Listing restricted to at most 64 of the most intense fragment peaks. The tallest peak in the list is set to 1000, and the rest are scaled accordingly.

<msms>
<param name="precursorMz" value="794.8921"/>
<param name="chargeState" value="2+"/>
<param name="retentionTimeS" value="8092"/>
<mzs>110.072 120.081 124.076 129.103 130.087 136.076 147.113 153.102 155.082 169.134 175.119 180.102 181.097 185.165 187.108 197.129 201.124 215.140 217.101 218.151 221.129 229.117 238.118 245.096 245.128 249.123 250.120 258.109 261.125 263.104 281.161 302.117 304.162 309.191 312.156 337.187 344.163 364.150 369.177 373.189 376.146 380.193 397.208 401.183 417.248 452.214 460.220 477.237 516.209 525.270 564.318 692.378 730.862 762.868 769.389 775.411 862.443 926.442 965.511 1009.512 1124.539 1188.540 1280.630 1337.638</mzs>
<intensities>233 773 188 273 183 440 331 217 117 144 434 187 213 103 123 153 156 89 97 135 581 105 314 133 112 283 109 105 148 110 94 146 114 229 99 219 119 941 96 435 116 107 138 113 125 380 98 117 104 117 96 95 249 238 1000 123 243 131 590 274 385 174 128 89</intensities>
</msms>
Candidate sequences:
- TFDLM[Oxidation]PVPFQSYK | 0.99
PTMs: oxidation on M5
Formula: C75H109N15O21S
Monoisotopic mass: 1587.7643 Da
Error: +3.4 ppm
Bonds covered: 8 of 12
Protein match: Deltamethrin resistance protein prag01 domain-containing protein (CELE_F23H11.5, O01917)
Species: Caenorhabditis elegans
Precursor neutral mass: 1587.770 Da
Order not fixed by the main ion series: T1-F2, P6-V7, P8-F9, S11-Y12
Matched peaks: 147.11 y1, 397.21 y3, 525.27 y4, 769.39 y6, 965.51 y8, 249.12 b2, 364.15 b3, 477.24 b4, 129.10 y1-H2O, 130.09 y1-NH3, 221.13 a2, 344.16 int(M[Oxidation]PV), 373.19 int(PFQ), 460.22 int(PFQS), 120.08 imm. F, 136.08 imm. Y

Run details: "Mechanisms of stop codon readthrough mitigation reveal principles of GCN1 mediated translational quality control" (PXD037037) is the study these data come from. The study's record names Caenorhabditis elegans and Homo sapiens. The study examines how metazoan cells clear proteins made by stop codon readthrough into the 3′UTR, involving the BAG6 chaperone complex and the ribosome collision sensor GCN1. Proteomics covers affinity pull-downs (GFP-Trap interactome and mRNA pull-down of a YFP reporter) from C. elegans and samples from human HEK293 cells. Digestion: trypsin. Spectra were acquired by HCD fragmentation; the instrument was Q Exactive HF.